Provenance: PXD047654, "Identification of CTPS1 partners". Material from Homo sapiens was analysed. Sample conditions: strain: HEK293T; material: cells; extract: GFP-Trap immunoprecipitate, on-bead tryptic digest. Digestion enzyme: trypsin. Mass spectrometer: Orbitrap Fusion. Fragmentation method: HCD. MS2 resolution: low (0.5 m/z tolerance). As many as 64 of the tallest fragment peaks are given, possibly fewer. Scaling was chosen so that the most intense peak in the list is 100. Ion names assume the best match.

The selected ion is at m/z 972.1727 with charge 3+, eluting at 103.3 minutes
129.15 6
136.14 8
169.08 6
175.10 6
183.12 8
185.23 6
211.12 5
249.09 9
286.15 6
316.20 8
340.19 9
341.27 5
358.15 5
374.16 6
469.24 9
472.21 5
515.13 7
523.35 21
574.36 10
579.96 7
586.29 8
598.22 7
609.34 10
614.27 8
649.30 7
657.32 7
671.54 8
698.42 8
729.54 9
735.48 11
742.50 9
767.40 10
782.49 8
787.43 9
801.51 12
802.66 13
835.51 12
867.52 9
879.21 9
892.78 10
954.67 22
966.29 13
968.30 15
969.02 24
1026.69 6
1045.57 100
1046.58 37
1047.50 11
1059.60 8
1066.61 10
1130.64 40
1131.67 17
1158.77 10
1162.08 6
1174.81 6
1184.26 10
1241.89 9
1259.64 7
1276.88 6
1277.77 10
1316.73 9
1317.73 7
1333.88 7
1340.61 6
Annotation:
- y(1), 175.10
- y(3), 374.16
- y(5), 574.36
- y(7), 801.51
- y(9), 1045.57
- y(9)(2+), 523.35
- y(10), 1158.77
- y(10)(2+), 579.96
- y(11), 1259.64
- y(12), 1316.73
- y(21)(2+), 1184.26
- y(22)(2+), 1241.89
- y(24)(2+), 1333.88
- b(2), 249.09
- b(9), 1059.60
- b(10), 1130.64
- b(11)(2+), 614.27
- b(13)(2+), 735.48
- b(16)(2+), 879.21
- y(2)-17, 286.15
- y(15)-18(2+), 835.51
- b(21)-18(2+), 1162.08
- p-18(3+), 966.29
- y(9) iso1, 1046.58
- b(10) iso1, 1131.67
- y(12) iso1, 1317.73
Top hit: M[Oxidation]TLADIERIAPLEEGTLPFNLAEAQR - near certain
Modified residues: oxidation on M1
Chemical formula: C127H208N34O42S
Matched intensity: 54%
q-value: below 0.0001
From protein: Electrogenic aspartate/glutamate antiporter SLC25A13, mitochondrial (SLC25A13, Q9UJS0)
Taxon: Homo sapiens
Neutral mass: 2913.496 Da
Order not shown by the fragments: M1-T2, L3-A4, I6-I9, L12-E13, P18-F19, N20-L21, A22-E23, A24-Q25